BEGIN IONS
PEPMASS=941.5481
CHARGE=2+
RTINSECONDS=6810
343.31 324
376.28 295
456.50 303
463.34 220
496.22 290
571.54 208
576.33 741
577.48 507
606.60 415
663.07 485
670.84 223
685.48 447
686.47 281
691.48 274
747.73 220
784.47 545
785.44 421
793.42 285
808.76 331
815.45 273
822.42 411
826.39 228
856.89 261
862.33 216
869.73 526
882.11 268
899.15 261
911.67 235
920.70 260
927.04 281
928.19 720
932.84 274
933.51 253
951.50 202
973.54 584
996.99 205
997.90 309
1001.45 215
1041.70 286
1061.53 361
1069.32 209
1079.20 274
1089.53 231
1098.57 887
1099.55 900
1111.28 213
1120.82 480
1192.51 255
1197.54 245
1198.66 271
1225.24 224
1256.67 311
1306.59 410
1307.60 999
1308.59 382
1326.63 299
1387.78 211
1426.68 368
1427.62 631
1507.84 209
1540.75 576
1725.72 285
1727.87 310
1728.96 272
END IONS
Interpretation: [TMT6plex]-IITQVFEMDISK[TMT6plex]
Estimated probability: 99%
Other contenders: n/a
PTMs: a TMT 6/10/11-plex tag on the N-terminus and a TMT 6/10/11-plex tag on K12
Molecular formula: C80[13C]8H146N16[15N]2O24S
Precursor error: +6.9 ppm
Matched intensity: 25%
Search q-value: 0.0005
Source protein: TBC1 domain family member 4 (Tbc1d4, Q8BYJ6)
Position in protein: 1168-1179
Precursor neutral mass: 1881.082 Da
Stretches of unproven order: T3-Q4
Identified fragments: b1 343.31, y1 376.28, b2 456.50, y2 463.34, y3 576.33, b4 685.48, y4 691.48, b5 784.47, y5 822.42, y6 951.50, y7 1098.57, y8 1197.54, b9 1306.59, y10 1426.68

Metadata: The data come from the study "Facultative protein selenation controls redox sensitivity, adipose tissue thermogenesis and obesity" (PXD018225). Species: Mus musculus. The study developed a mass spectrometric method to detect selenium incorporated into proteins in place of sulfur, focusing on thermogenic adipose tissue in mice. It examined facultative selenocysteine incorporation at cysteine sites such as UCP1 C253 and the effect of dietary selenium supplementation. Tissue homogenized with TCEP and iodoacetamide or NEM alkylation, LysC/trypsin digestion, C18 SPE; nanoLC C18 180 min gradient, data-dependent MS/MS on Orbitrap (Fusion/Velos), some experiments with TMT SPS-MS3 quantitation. For digestion, trypsin was used. These are CID spectra acquired on LTQ Orbitrap Velos. Low-resolution MS/MS; allow 0.5 m/z on fragment masses.